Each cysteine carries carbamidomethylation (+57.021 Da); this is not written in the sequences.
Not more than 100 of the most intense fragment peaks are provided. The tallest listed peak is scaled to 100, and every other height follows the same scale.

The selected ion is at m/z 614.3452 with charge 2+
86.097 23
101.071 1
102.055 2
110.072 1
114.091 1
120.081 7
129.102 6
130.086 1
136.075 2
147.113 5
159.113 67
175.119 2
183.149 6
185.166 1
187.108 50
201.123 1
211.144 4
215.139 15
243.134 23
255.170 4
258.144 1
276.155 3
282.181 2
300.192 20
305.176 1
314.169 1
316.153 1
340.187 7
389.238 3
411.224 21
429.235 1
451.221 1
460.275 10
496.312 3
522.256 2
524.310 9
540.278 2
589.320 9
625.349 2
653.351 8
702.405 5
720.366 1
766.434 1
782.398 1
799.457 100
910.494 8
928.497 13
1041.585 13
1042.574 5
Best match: SVLEPLEAIEK
Posterior probability: 0.99
Other possibilities: n/a
Modified residues: none | Monoisotopic mass: 1226.6758 Da | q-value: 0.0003 | From protein: Dihydrodipicolinate synthase (BJF96_g2661, A0A2J8D6K8) | Organism: Verticillium dahliae | Order not shown by the fragments: S1-V2
Fragment matches: 86.097 (imm. L/I); 102.055 (imm. E); 129.102 (y1-H2O); 130.086 (y1-NH3); 147.113 (y1); 159.113 (a2); 183.149 (int(PL-CO)); 187.108 (b2); 211.144 (int(PL)); 215.139 (int(LE-CO)); 243.134 (int(LE)); 258.144 (y2-H2O); 276.155 (y2); 282.181 (b3-H2O); 300.192 (b3); 314.169 (int(LEA)); 340.187 (int(LEP)); 389.238 (y3); 411.224 (b4-H2O); 429.235 (b4); 460.275 (y4); 524.310 (int(PLEAI)); 589.320 (y5); 653.351 (int(PLEAIE)); 702.405 (y6); 799.457 (y7); 910.494 (y8-H2O); 928.497 (y8); 1041.585 (y9)

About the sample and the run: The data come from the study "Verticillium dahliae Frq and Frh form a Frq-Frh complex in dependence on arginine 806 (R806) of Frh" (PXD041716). organism=Verticillium dahliae JR2. The study tests whether the clock proteins Frq and Frh of the plant pathogenic fungus Verticillium dahliae form a complex, and whether this depends on arginine 806 of Frh. GFP pull-downs from strains expressing Frh-GFP or Frh(R806H)-GFP were compared with a wild-type control carrying free GFP, in three biological replicates. Conditions of this sample: strain: JR2; material: mycelium; medium: simulated xylem medium; time: 2 days; extract: GFP pull-down eluate. The enzyme used for digestion was trypsin. MS/MS acquired on Q Exactive HF. Processing: isotope clusters collapsed and converted to charge 1; other peaks left as measured.